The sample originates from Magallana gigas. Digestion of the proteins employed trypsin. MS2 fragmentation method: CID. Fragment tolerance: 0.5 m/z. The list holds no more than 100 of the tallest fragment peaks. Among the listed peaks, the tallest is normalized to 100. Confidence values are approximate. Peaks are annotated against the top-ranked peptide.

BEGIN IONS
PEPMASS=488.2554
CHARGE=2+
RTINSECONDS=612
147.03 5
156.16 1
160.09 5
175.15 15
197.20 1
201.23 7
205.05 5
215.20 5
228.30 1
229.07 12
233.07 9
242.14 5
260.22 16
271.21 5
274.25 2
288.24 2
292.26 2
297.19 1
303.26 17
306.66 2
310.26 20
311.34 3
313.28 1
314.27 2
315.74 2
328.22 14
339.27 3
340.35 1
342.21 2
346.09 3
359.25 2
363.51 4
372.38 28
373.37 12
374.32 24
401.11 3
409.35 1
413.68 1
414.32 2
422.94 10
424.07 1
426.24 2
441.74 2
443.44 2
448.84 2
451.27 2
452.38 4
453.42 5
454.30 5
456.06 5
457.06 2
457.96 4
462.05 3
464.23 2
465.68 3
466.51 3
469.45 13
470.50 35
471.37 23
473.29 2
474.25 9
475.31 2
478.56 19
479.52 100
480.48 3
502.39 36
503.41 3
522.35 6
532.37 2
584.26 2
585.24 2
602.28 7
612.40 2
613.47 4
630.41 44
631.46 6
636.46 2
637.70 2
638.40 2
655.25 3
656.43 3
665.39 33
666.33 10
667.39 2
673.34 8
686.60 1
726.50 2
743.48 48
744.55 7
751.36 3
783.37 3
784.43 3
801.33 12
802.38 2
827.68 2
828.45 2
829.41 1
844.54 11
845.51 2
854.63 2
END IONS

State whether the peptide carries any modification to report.
No, none.

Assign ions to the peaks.
y1+ = 175.15 | y2+ = 303.26 | y3+ = 374.32 | y4+ = 502.39 | y5+ = 630.41 | y6+ = 743.48 | y6++ = 372.38 | y7+ = 844.54 | y7++ = 422.94 | b2+ = 233.07 | b4+ = 474.25 | b5+ = 602.28 | b6+ = 673.34 | b7+ = 801.33 | y5-H2O+ = 612.40 | b2-H2O+ = 215.20 | b3-H2O+ = 328.22 | b5-H2O+ = 584.26 | b6-NH3+ = 656.43 | b7-H2O+ = 783.37 | prec-H2O++ = 479.52 | b4+ M+1 = 475.31 | y4+ M+1 = 503.41 | y5+ M+1 = 631.46 | y6+ M+1 = 744.55 | b7+ M+1 = 802.38 | y7+ M+1 = 845.51

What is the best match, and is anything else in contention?
MTLQQAQR 0.99